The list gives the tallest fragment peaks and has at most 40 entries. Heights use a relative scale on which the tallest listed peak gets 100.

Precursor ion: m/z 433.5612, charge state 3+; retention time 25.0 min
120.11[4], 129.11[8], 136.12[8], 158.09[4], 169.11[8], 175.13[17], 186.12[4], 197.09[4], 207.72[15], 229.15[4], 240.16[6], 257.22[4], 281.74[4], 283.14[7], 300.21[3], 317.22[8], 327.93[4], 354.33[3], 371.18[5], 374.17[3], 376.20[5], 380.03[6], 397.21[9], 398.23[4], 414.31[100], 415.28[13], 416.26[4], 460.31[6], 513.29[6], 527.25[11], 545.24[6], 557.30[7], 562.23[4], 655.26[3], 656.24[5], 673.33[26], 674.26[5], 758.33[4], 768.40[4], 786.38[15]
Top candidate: DGDKEQIVPAAR (very high)
Bond coverage: 6 of 11
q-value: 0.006
Protein: Carbamoyl phosphate synthase large chain (carB, A0A7Y7QRS0)
Neutral mass: 1297.662 Da
Order not fixed by the main ion series: D1-E5
Peaks accounted for:
m/z 158.09: y1-17
m/z 175.13: y1
m/z 207.72: y4^2+
m/z 229.15: y2-17
m/z 257.22: y5^2+
m/z 300.21: y3-17
m/z 317.22: y3
m/z 397.21: y4-17
m/z 414.31: y4
m/z 415.28: y4 13C
m/z 513.29: y5
m/z 527.25: b5-18 or b10^2+
m/z 545.24: b5
m/z 655.26: b6-18
m/z 656.24: b6-17
m/z 673.33: b6
m/z 674.26: b6 13C
m/z 768.40: b7-18
m/z 786.38: b7

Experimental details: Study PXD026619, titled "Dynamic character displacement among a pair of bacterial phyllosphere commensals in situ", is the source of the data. Organisms in this study: Rhizobium sp. Leaf68 and Sphingomonas sp. Leaf257. Protease: trypsin. How were the spectra acquired? On Orbitrap Fusion, using HCD. Fragments were measured at unit resolution, so match them within 0.5 m/z.